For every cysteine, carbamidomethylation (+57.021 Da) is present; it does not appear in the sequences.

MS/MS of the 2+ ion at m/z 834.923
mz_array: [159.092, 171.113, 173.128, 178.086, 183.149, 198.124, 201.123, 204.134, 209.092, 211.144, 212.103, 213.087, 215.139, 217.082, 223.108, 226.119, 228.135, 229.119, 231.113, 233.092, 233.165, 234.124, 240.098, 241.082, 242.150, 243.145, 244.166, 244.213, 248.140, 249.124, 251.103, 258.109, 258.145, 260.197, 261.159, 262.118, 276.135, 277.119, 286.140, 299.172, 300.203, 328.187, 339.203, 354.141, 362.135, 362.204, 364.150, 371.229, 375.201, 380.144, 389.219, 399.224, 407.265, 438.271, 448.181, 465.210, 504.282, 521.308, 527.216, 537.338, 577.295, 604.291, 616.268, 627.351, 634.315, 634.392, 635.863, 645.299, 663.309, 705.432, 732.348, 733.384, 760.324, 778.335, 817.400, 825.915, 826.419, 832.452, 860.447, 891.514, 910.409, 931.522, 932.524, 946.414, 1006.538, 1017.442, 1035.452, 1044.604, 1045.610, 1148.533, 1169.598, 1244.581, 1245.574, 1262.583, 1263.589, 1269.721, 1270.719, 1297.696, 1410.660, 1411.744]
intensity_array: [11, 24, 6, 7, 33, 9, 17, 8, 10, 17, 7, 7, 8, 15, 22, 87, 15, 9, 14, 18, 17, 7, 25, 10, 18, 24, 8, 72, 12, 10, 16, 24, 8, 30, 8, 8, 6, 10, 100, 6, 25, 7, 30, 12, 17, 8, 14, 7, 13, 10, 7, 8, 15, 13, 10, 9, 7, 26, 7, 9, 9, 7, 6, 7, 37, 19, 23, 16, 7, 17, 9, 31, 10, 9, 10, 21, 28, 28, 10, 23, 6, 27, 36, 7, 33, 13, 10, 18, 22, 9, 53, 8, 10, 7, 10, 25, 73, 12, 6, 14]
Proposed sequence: EQNKYDWALNFIK (prob. 99%)
Modifications: none; Bonds covered: 10 of 12; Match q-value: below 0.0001; Protein: Adenylyl cyclase-associated protein (EHI_136150, C4M295); Residues: 186-198; Protein's organism: Entamoeba histolytica; Precursor neutral mass: 1667.831 Da; Order taken from the database: E1-Q2, I12-K13
Peak assignments: imm W (159.092), b2-18 (240.098), b2-17 (241.082), b2 (258.109), y2 (260.197), ALN internal (299.172), b3-18 (354.141), LNF internal (375.201), y3 (407.265), y4-17 (504.282), y4 (521.308), y5 (634.392), b5-18 (645.299), b5 (663.309), y6 (705.432), b6-18 (760.324), b6 (778.335), precursor-18^2 (825.915), precursor-17^2 (826.419), y7 (891.514), b7-18 (946.414), y8 (1006.538), b8-18 (1017.442), b8 (1035.452), b9 (1148.533), y9 (1169.598), b10-18 (1244.581), b10-18 13C (1245.574), b10 (1262.583), b10 13C (1263.589), y10 (1297.696), y11 (1411.744)
Looks chimeric with: GIDLPQIVVVGSQSAGK (2+), giving b2 (171.113), y2 (204.134), b3 (286.140), y4 (362.204), b4 (399.224), y6 (577.295), y7 (634.315), y8 (733.384), y9 (832.452), y10 (931.522), y11 (1044.604), y13 (1269.721)

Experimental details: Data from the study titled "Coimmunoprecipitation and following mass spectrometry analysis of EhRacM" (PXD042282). Sample species: Entamoeba histolytica HM-1:IMSS. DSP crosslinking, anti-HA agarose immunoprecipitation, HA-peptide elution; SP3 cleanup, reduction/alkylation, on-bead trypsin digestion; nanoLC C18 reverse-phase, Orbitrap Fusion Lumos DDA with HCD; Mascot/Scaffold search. The sample: strain: HM-1:IMSS; material: trophozoites; genotype: empty vector (pEhEx-HA mock); treatment: DSP crosslinking; medium: BIS medium; extract: anti-HA co-immunoprecipitation eluate. Peptides were produced with trypsin as the protease. The experiment used Orbitrap Fusion Lumos as its mass spectrometer.